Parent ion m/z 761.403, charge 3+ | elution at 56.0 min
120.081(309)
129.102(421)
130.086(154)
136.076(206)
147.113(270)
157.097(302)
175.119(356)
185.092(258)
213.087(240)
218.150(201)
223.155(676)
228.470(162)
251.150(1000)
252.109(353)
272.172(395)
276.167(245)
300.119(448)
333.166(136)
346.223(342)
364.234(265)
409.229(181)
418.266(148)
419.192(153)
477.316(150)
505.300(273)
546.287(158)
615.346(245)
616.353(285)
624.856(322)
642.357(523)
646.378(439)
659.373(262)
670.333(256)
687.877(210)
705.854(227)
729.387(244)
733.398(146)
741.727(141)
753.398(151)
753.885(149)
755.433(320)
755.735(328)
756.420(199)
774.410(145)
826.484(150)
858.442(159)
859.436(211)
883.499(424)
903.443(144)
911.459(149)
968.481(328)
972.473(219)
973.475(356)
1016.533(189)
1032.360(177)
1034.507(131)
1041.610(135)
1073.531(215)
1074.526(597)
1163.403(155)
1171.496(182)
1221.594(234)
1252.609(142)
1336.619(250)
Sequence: HLLIGVSSDRGLC(+47.98)GAIHSSIAK
ID confidence: 0.90
Monoisotopic mass: 2281.1849 Da | Cleavages seen: 12 of 21 | From protein: ATP synthase F(1) complex subunit gamma, mitochondrial (ATP5F1C, P36542) | Position in protein: 91-112 | Taxon: Homo sapiens | Order not shown by the fragments: H1-L2, G5-L12, S19-I20
Marked peaks: 147.113 = y(1) | 218.150 = y(2) | 418.266 = y(4) | 505.300 = y(5) | 642.357 = y(6) | 755.433 = y(7) | 826.484 = y(8) | 883.499 = y(9) | 1034.507 = y(10) | 903.443 = y(18)++ | 1016.533 = y(20)++ | 251.150 = b(2) | 364.234 = b(3) | 477.316 = b(4) | 624.856 = b(12)++ | 129.102 = y(1)-H2O | 130.086 = y(1)-NH3 | 346.223 = b(3)-H2O | 616.353 = b(12)-NH3++ | 223.155 = a(2) | 755.735 = parent-NH3+++

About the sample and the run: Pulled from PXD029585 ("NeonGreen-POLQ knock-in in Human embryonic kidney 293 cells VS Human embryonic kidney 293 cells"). Organism of origin: Homo sapiens. The sample: strain: HEK-293T; material: nuclear extract; extract: mNeonGreen-Trap immunoprecipitation. Digestion of the proteins employed trypsin. Acquisition details: instrument Orbitrap Exploris 480, fragmentation HCD.